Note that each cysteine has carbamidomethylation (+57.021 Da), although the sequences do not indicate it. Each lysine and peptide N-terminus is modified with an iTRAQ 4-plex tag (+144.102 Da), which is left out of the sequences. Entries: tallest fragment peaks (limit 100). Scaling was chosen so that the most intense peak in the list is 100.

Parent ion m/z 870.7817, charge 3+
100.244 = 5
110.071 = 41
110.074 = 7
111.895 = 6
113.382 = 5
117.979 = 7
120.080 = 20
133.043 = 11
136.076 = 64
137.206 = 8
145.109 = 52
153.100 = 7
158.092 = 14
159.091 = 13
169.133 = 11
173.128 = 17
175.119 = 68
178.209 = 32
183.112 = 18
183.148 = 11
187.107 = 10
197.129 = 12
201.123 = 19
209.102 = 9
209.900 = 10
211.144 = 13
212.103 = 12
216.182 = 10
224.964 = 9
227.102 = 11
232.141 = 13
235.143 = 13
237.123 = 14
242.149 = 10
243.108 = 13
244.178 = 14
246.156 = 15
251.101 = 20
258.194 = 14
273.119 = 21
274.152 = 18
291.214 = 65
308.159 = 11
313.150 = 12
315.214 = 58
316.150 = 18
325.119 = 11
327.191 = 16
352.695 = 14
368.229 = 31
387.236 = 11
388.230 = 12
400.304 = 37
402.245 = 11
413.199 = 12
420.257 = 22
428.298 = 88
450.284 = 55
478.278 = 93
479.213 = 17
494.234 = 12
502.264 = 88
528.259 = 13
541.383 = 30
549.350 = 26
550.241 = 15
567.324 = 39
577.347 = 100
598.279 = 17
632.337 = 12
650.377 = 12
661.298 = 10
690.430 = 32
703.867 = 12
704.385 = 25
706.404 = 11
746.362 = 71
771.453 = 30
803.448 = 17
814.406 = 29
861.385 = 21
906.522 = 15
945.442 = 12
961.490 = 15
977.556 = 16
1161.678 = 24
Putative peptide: ELDPTNMTYITNQAAVHFEK
ID confidence: very likely, 90%
Other possibilities: none found
Modified residues: only the fixed ones; Molecular formula: C110[13C]6H180N28[15N]2O36S; Calculated monoisotopic mass: 2609.3039 Da; Taxon: Mus musculus; Neutral mass: 2609.323 Da
Assigned peaks: 110.071 is immonium H; 120.080 is immonium F; 136.076 is immonium Y; 145.109 is whole tag; 242.149 is int AAV; 246.156 is a1; 274.152 is b1; 291.214 is y1; 313.150 is int PTN; 352.695 is y4^2; 387.236 is b2; 402.245 is y2-H2O; 420.257 is y2; 502.264 is b3; 567.324 is y3; 704.385 is y4; 803.448 is y5; 814.406 is b6; 945.442 is b7

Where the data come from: The material is from Mus musculus. Sample conditions: material: sperm; itraq mix: Cmtm4 knockout and wild type. The peptides come from proteins digested with trypsin. Measured on Q Exactive.